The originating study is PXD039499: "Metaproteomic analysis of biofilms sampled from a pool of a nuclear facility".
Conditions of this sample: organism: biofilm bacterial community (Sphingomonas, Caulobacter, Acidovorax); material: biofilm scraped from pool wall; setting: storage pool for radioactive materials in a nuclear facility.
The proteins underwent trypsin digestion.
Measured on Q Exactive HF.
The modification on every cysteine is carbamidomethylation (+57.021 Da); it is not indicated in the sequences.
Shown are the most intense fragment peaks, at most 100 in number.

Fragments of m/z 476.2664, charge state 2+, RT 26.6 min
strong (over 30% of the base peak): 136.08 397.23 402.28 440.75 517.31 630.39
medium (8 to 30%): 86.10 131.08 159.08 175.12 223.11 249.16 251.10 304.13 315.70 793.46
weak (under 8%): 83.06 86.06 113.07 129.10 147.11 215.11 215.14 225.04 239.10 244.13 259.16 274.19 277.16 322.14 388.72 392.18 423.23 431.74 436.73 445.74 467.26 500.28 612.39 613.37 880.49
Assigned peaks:
136.08 → imm(Y)
517.31 → y4
630.39 → y5
397.23 → y6^2
440.75 → y7^2
402.28 → y3
304.13 → b3-18
131.08 → a2
793.46 → y6
159.08 → b2
223.11 → internal SY-28
315.70 → y5^2
249.16 → internal YL-28
86.10 → imm(L/I)
251.10 → internal SY
322.14 → b3
467.26 → p-18^2
880.49 → y7
129.10 → y1-18
277.16 → internal YL
500.28 → y4-17
431.74 → y7-18^2
392.18 → internal YLD
613.37 → y5-17
388.72 → y6-17^2
147.11 → y1
259.16 → y4^2
612.39 → y5-18
Peptide: ASYLDVRK
Confidence in the match: near certain
Alternative assignments: nothing close
Modified residues: none | Elemental formula: C42H70N12O13 | Calculated monoisotopic mass: 950.5185 Da | Precursor mass error: -0.3 ppm | Explained intensity: 91% | Observed mass: 950.518 Da | Residues whose order the peaks leave open: V6-R7